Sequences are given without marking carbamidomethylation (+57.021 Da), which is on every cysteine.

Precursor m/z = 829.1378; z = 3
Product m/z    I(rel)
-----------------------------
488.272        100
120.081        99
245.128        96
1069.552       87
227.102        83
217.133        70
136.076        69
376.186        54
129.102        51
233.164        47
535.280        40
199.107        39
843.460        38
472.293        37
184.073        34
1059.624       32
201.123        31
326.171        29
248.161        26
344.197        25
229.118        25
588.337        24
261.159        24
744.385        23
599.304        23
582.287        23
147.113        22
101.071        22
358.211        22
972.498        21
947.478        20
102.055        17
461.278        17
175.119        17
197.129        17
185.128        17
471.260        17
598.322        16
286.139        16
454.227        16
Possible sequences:
1. FLDLVKPFVPFLPEVQQPE(+14.02)TK 0.90
Elemental formula: C121H185N25O31
Monoisotopic mass: 2484.3668 Da
Explained intensity: 87%
Assigned peaks: 101.071 = imm. Q, 102.055 = imm. E, 120.081 = imm. F, 129.102 = y1-H2O+, 147.113 = y1+, 197.129 = VP internal, 199.107 = PE-CO internal, 201.123 = LD-CO internal, 217.133 = PF-CO internal, 227.102 = PE internal, 229.118 = LD internal, 233.164 = a2+, 245.128 = PF internal, 248.161 = y2+, 261.159 = b2+, 326.171 = PEV internal, 344.197 = PFV internal, 358.211 = PFL internal, 376.186 = b3+, 454.227 = PEVQ internal, 471.260 = b4-H2O+, 472.293 = VKPF internal, 488.272 = y4+, 535.280 = y9++, 582.287 = PEVQQ internal, 588.337 = b5+, 598.322 = y5-H2O+, 599.304 = y5-NH3+, 744.385 = y6+, 843.460 = y7+, 972.498 = y8+, 1059.624 = b9+, 1069.552 = y9+

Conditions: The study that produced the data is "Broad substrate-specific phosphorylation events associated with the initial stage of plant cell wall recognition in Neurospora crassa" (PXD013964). Organism of origin: Neurospora crassa. Conditions of this sample: strain: FGSC 2489; genotype: wild type; medium: Vogel's salts, pre-grown on 2% sucrose; treatment: glucomannodextrins; dose: 2 mM; time: 2 minute. Digestion protease: trypsin. Data were collected on Q Exactive.